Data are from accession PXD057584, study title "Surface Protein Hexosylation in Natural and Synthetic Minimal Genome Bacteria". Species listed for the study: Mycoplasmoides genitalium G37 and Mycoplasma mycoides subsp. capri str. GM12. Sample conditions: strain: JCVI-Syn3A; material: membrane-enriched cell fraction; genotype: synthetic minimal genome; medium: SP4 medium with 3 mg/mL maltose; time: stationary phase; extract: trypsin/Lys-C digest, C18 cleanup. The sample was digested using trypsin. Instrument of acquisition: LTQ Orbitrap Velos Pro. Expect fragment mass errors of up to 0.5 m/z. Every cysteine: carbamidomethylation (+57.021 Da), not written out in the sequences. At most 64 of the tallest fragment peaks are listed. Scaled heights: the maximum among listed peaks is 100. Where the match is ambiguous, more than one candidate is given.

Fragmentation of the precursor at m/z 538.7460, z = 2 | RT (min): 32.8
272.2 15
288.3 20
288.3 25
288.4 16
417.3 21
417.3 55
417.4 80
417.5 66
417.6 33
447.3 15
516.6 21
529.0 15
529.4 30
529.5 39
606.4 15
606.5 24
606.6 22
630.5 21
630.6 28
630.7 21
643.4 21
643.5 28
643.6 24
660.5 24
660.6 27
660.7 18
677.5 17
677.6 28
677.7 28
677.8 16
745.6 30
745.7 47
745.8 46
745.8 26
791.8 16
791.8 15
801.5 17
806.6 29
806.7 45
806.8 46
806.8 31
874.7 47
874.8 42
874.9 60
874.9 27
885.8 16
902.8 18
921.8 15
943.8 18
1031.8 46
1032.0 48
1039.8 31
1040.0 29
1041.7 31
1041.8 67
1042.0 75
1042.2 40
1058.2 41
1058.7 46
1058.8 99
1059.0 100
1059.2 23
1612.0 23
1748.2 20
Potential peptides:
#1 SDEDNVEIR (good, 90%)
Precursor mass error: -0.7 ppm | Intensity explained: 18% | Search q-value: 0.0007 | Protein: Serine--tRNA ligase (serS, Q6MUG5) | Protein positions: 121-129 | Residues whose order the peaks leave open: S1-D2
Peak annotations:
272.2 15 ?
288.3 20 ?
288.3 25 y2
288.4 16 ?
417.3 21 ?
417.3 55 ?
417.4 80 y3
417.5 66 ?
417.6 33 ?
447.3 15 b4
516.6 21 y4
529.0 15 ?
529.4 30 ?
529.5 39 precursor-H2O²⁺
606.4 15 ?
606.5 24 ?
606.6 22 ?
630.5 21 ?
630.6 28 y5
630.7 21 ?
643.4 21 ?
643.5 28 b6-NH3
643.6 24 ?
660.5 24 ?
660.6 27 b6
660.7 18 ?
677.5 17 ?
677.6 28 ?
677.7 28 ?
677.8 16 ?
745.6 30 ?
745.7 47 y6
745.8 46 ?
745.8 26 ?
791.8 16 ?
791.8 15 ?
801.5 17 ?
806.6 29 ?
806.7 45 ?
806.8 46 ?
806.8 31 ?
874.7 47 ?
874.8 42 ?
874.9 60 y7
874.9 27 ?
885.8 16 ?
902.8 18 b8
921.8 15 ?
943.8 18 ?
1031.8 46 ?
1032.0 48 ?
1039.8 31 ?
1040.0 29 ?
1041.7 31 ?
1041.8 67 ?
1042.0 75 ?
1042.2 40 ?
1058.2 41 ?
1058.7 46 ?
1058.8 99 ?
1059.0 100 ?
1059.2 23 ?
1612.0 23 ?
1748.2 20 ?